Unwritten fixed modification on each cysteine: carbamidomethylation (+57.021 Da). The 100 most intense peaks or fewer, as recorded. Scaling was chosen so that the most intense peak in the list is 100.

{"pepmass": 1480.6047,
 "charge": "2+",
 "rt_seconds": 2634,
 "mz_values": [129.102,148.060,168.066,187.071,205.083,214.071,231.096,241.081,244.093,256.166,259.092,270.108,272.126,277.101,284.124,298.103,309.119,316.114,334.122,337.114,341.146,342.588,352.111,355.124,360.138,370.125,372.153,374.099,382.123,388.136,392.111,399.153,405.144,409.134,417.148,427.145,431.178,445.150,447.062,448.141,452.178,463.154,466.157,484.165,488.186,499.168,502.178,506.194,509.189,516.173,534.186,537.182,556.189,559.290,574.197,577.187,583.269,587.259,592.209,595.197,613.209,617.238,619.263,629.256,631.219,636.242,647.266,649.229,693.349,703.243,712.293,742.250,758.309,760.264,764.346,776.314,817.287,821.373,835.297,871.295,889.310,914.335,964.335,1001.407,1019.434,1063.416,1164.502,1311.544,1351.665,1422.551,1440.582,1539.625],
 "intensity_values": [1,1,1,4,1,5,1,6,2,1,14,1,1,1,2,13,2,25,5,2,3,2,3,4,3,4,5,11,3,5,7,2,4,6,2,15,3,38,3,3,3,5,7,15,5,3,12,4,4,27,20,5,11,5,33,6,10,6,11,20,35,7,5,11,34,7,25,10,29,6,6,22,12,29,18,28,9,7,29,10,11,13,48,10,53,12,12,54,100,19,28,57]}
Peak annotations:
* 148.06 = y1 +E
* 205.08 = y2 +G
* 334.12 = y3 +E
* 592.21 = y5 +EE
* 649.23 = y6 +G
* 835.30 = y8 +GE
* 964.34 = y9 +E
* 1063.42 = y10 +V
* 392.11 = b3 +EDM(ox)
* 463.15 = b4 +A
* 534.19 = b5 +A
* 647.27 = b6 +L
* 776.31 = b7 +E
* 1019.43 = b9 +KD
* 1311.54 = b11 +YE
* 1440.58 = b12 +E
* 1539.63 = b13 +V
* 187.07 = y2-H2O
* 316.11 = y3-H2O
* 445.15 = y4-H2O
* 574.20 = y5-H2O
* 631.22 = y6-H2O
* 760.26 = y7-H2O
* 817.29 = y8-H2O
* 374.10 = b3-H2O
* 399.15 = b4-CH4SO
* 516.17 = b5-H2O
* 583.27 = b6-CH4SO
* 629.26 = b6-H2O
* 758.31 = b7-H2O
* 1001.41 = b9-H2O
* 1164.50 = b10-H2O
* 1422.55 = b12-H2O
* 506.19 = a5
* 231.10 = int. EE-CO
* 241.08 = int. EE-H2O
* 244.09 = int. GEG
* 256.17 = int. AAL
* 259.09 = int. EE
* 272.13 = int. GVD
* 370.13 = int. EEE-H2O
* 388.14 = int. EEE
* 405.14 = int. DM(ox)AA
* 431.18 = int. DSVE
* 537.18 = int. DYEE
Rank 1: EDM(ox)AALEKDYEEVGVDSVEGEGEEEGE, probability 99%
Modified residues: oxidation on M3; Chemical formula: C120H182N28O57S; Calculated monoisotopic mass: 2959.1924 Da; Precursor error: +0.8 ppm

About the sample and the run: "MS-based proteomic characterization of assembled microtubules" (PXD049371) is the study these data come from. Sample species: Bos taurus. Recorded for this sample: material: purified brain tubulin; treatment: none (purified tubulin). Enzyme used for proteolysis: trypsin. Mass spectrometer: Q Exactive HF.